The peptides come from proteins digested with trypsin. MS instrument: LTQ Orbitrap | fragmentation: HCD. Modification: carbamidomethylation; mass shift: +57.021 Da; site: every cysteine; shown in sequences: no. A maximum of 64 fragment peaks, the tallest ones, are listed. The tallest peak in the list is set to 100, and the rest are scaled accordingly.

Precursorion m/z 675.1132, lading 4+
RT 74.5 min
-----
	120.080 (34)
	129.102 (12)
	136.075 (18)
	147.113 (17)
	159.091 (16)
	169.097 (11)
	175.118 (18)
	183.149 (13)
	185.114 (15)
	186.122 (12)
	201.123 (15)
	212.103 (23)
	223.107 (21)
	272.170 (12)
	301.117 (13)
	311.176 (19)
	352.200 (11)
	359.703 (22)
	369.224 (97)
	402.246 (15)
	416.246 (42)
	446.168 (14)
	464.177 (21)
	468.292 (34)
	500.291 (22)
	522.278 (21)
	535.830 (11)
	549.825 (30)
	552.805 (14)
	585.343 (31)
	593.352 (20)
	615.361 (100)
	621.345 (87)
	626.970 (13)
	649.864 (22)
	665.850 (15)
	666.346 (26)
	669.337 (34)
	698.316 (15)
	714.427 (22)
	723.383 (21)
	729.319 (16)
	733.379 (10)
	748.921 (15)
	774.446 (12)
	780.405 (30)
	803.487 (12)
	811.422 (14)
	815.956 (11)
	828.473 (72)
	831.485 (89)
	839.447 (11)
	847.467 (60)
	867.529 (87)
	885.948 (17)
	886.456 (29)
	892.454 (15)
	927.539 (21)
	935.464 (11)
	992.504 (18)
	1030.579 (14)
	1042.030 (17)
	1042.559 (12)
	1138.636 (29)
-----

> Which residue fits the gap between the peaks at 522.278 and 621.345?
Observed 99.067, residue mass 99.068, matched to valine (V).

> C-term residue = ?
Arginine, written R.

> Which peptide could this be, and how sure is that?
{"RDLHVPIPAVAEM[Oxidation]NPNVNVFVPPR": "near certain"}

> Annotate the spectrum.
120.080 is F immonium, 169.097 is int. PA, 175.118 is y1, 185.114 is y3²⁺, 212.103 is int. NP, 272.170 is y2, 311.176 is b5²⁺, 352.200 is y3-NH3, 359.703 is b6²⁺, 369.224 is y3, 416.246 is b7²⁺, 468.292 is y4, 500.291 is b9²⁺, 522.278 is b4, 549.825 is b10²⁺, 585.343 is b11²⁺, 593.352 is a5, 615.361 is y5, 621.345 is b5, 649.864 is b12²⁺, 714.427 is y6, 723.383 is b13²⁺, 780.405 is b14²⁺, 803.487 is a7, 828.473 is y7, 831.485 is b7, 885.948 is b16²⁺, 886.456 is b16²⁺ M+1, 927.539 is y8, 992.504 is b18²⁺, 1042.030 is b19²⁺, 1138.636 is y10

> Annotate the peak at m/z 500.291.
The peak at m/z 500.291 belongs to b9²⁺, i.e. the first 9 residues (RDLHVPIPA), charge 2+.